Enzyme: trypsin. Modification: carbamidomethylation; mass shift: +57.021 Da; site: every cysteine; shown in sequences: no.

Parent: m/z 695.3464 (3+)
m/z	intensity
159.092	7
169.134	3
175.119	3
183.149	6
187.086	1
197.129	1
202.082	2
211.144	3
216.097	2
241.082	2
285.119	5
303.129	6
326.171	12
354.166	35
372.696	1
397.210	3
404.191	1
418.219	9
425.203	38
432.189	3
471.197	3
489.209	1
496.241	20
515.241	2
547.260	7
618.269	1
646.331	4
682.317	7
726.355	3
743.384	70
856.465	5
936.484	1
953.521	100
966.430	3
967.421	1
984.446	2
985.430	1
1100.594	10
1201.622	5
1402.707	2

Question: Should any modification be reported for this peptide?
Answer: Yes. To be listed: cyclisation to pyroglutamate on the N-terminus.

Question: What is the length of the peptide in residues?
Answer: Its length is 18 residues.

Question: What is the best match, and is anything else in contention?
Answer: (-17.03)-QEIAAWSNTFPLPVEGWR
Confidence: almost certain
Lower-ranked matches: none in contention

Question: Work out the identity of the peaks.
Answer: y1 = 175.119 | y3 = 418.219 | y4 = 547.260 | y5 = 646.331 | y6 = 743.384 | y7 = 856.465 | y8 = 953.521 | y9 = 1100.594 | y10 = 1201.622 | y12 = 1402.707 | b2 = 241.082 | b3 = 354.166 | b4 = 425.203 | b5 = 496.241 | b6 = 682.317 | b9 = 984.446 | y6-NH3 = 726.355 | y8-NH3 = 936.484 | b9-H2O = 966.430 | b9-NH3 = 967.421 | a3 = 326.171 | a4 = 397.210 | PV-CO internal = 169.134 | PL-CO internal = 183.149 | PV internal = 197.129 | SN internal = 202.082 | PL internal = 211.144 | NT internal = 216.097 | SNT-H2O internal = 285.119 | SNT internal = 303.129 | WSNT internal = 489.209 | immonium W = 159.092

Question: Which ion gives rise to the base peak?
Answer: m/z 953.521 is labelled y8, which refers to the last 8 residues (PLPVEGWR), charge 1+.

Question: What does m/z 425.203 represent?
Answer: Identity of m/z 425.203: b4 - the first 4 residues (QEIA), charge 1+.

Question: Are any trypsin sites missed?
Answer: Zero.